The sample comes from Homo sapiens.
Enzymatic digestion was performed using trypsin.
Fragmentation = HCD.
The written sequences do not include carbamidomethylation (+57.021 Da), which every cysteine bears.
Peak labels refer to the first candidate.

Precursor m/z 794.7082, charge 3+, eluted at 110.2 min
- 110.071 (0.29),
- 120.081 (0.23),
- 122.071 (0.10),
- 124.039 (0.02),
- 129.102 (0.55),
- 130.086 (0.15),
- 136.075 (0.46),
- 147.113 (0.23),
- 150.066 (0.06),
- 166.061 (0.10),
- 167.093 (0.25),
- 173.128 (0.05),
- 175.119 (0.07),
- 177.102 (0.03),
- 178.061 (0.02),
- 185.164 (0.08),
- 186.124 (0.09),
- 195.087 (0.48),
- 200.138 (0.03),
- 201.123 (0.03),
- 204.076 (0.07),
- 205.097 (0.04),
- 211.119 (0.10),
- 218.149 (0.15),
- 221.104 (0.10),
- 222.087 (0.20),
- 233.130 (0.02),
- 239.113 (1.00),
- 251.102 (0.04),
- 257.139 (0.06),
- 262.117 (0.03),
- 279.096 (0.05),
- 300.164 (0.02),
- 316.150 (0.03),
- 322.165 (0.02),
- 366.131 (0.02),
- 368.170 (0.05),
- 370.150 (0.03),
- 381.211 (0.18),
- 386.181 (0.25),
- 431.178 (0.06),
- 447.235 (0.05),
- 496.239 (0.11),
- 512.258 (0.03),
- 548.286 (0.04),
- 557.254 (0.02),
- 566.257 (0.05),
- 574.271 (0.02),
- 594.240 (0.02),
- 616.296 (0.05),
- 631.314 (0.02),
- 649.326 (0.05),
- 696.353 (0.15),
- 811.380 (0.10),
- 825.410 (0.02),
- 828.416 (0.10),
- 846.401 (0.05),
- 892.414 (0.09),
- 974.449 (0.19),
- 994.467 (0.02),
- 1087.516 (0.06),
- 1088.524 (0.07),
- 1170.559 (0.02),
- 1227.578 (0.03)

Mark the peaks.
110.071 (imm. H); 120.081 (imm. F); 129.102 (y1-H2O); 130.086 (y1-NH3); 136.075 (imm. Y); 147.113 (y1); 177.102 (int. FG-CO); 186.124 (int. GK); 200.138 (y2-H2O); 201.123 (y2-NH3); 205.097 (int. FG); 211.119 (a2); 218.149 (y2); 221.104 (b2-H2O); 239.113 (b2); 251.102 (int. YD-CO); 262.117 (int. FGG); 279.096 (int. YD); 300.164 (int. GGGK); 316.150 (int. DSL); 366.131 (int. YDS); 368.170 (b3-H2O); 381.211 (y3); 386.181 (b3); 431.178 (int. DSLD); 496.239 (y4); 566.257 (b12-NH3 2+); 696.353 (y6); 811.380 (y7); 974.449 (y8); 1170.559 (y10-CH4SO)

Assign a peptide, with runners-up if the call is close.
THFGGGKTTGFGM[Oxidation]IYDSLDYAK
Match probability: 99%
Other candidates: none found

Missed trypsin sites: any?
1 left uncut: after K7.

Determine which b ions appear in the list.
b2 and b3.

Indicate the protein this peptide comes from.
Small ribosomal subunit protein eS24 (RPS24, P62847), residues 62 to 83.

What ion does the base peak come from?
The peak at m/z 239.113 belongs to b2, i.e. the first 2 residues (TH), charge 1+.